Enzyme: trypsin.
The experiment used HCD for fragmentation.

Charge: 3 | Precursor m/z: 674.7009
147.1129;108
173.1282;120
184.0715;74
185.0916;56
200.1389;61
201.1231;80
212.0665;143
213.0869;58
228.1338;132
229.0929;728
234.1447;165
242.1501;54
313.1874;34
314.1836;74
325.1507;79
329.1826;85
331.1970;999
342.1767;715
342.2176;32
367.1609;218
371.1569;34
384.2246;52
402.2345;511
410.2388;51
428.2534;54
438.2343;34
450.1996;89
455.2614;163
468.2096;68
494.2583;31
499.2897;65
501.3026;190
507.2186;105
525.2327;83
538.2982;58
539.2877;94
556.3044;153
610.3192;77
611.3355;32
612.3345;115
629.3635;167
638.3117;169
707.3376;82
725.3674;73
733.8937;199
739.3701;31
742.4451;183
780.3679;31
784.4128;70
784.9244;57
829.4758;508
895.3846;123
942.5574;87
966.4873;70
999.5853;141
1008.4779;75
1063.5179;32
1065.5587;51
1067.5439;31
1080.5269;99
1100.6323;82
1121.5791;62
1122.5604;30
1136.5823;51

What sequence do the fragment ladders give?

The precursor is at m/z 674.7009, its charge is 3+, and its neutral mass is 2021.081 Da.

Reading from the C-terminal end, the y series starts at water plus a proton (19.018):
y1 147.1129: +128.0951 = K
y2 234.1447: +87.0318 = S
y3 331.1970: +97.0523 = P
y4 402.2345: +71.0375 = A
y5 501.3026: +99.0681 = V
y6 629.3635: +128.0609 = Q
y7 742.4451: +113.0816 = L/I
y8 829.4758: +87.0307 = S
y9 942.5574: +113.0816 = L/I
y10 999.5853: +57.0279 = G
y11 1100.6323: +101.0470 = T
Spacing between the final y ion and MH+: 921.46 = a gap of unknown composition

Series: b; read from: N-terminus; start: a proton (1.007):
b2 229.0929: +228.0856 = a gap that could be M + P, or N + N
b3 342.1767: +113.0838 = L/I
b4 455.2614: +113.0847 = L/I
b5 556.3044: +101.0430 = T
b? 1080.5269: +524.2225 = a gap of unknown composition

Between the cleavages of b 556.3044 and y 1100.6323, by the precursor mass: 366.16 = a gap of unknown composition

Together the steps give [228.0856]LLT[366.16]TGLSLQVAPSK, with each open stretch written as its mass. I and L are not distinguished.

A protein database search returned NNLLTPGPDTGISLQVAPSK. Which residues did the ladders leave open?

The gap of 228.0856 is NN, calculated 228.086.
The gap of 366.16 is PGPD, calculated 366.154.
Whole peptide: calculated 2021.079 Da, measured 2021.081.

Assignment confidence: 0.99
Peak assignments: y1 = 147.1129, y2 = 234.1447, y3 = 331.1970, y4 = 402.2345, y5 = 501.3026, y6 = 629.3635, y7 = 742.4451, y8 = 829.4758, y9 = 942.5574, y10 = 999.5853, y11 = 1100.6323, y15++ = 733.8937, y16++ = 784.4128, b2 = 229.0929, b3 = 342.1767, b4 = 455.2614, b5 = 556.3044, b11 = 1080.5269, y3-H2O = 313.1874, y4-H2O = 384.2246, y5-H2O++ = 242.1501, y6-NH3 = 612.3345, b2-NH3 = 212.0665, b3-NH3 = 325.1507, b4-NH3 = 438.2343, b5-H2O = 538.2982, b5-NH3 = 539.2877, a3 = 314.1836, int. IS-CO = 173.1282, int. PS = 185.0916, int. NL-CO = 200.1389, int. IS = 201.1231, int. PD = 213.0869, int. NL = 228.1338, int. SLQ = 329.1826, int. PGPD = 367.1609, int. GPDT = 371.1569, int. SLQV = 428.2534, int. PGPDT = 468.2096, int. PGPDTG = 525.2327